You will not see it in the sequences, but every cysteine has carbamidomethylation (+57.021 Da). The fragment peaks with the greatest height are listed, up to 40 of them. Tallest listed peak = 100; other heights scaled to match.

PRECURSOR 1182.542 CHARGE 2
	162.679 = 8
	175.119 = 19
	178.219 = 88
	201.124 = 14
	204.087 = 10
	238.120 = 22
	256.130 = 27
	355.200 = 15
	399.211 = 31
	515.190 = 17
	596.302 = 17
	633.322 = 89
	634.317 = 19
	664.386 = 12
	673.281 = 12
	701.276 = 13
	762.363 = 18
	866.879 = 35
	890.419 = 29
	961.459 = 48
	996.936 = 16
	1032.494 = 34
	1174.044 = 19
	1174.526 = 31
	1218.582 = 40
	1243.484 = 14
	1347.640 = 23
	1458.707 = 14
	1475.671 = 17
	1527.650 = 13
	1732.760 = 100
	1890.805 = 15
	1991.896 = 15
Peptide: ATTVTGTPCQEWAAQEPHSHR [0.99]
PTMs: only the fixed ones
Molecular formula: C99H150N32O34S
Matched intensity: 69%
Bonds covered: 13 of 20
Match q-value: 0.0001
Source protein: Plasminogen (PLG, P12545)
Species: Macaca mulatta
Fragment assignments: 175.119 [y1]; 399.211 [y3]; 633.322 [y5]; 762.363 [y6]; 890.419 [y7]; 961.459 [y8]; 1032.494 [y9]; 1218.582 [y10]; 1347.640 [y11]; 1475.671 [y12]; 1732.760 [y14]; 866.879 [y14++]; 1890.805 [y16]; 1991.896 [y17]; 256.130 [b3-H2O]; 355.200 [b4-H2O]; 1174.044 [parent-NH3++]; 201.124 [internal-TV]; 515.190 [internal-PCQE]; 701.276 [internal-PCQEW]

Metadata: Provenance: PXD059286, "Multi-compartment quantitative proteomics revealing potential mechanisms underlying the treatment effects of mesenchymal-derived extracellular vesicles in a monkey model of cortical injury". Biological source: Macaca mulatta. The sample: material: depleted plasma; health: cortical injury of primary motor cortex; time: 14 days after injury (before second infusion). For digestion, trypsin was used. Which instrument and fragmentation? Orbitrap Fusion Lumos and HCD.